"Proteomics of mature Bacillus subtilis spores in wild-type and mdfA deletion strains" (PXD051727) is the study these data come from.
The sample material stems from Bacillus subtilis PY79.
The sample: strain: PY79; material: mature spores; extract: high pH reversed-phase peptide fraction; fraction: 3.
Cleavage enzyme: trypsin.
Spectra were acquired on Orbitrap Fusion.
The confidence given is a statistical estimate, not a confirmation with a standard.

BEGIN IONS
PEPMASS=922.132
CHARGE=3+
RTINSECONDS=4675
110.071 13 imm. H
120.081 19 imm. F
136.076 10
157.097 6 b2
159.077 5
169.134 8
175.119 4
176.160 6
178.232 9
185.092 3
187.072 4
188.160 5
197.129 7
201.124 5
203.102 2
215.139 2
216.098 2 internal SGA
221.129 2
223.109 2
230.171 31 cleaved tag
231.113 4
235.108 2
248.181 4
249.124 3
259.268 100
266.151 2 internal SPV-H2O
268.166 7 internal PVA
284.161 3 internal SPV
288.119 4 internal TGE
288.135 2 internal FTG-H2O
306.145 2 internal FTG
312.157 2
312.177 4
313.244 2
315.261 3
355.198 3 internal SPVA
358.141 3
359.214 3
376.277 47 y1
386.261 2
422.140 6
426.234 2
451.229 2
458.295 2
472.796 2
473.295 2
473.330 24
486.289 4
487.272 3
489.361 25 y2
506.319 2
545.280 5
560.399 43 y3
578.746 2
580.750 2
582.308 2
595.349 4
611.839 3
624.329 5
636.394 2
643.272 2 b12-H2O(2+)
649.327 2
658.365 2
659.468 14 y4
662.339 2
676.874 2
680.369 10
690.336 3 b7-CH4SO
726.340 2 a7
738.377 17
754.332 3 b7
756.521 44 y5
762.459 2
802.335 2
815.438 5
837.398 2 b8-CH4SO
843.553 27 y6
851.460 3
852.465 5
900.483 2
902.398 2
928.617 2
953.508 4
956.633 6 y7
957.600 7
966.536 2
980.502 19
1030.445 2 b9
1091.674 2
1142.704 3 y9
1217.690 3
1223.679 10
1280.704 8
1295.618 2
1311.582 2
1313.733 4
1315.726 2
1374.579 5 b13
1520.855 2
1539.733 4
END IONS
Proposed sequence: VGAQNM[Oxidation]HFEESGAFTGEISPVALK[TMT6plex]
Estimated confidence: almost certain
Mods: oxidation on M6 and a TMT 6/10/11-plex tag on K24
Formula: C119[13C]4H191N30[15N]O39S
Intensity explained: 44%
Bond coverage: 12 of 23
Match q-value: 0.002
From protein: Triosephosphate isomerase (tpiA, P27876)
Organism: Bacillus subtilis
Observed mass: 2763.374 Da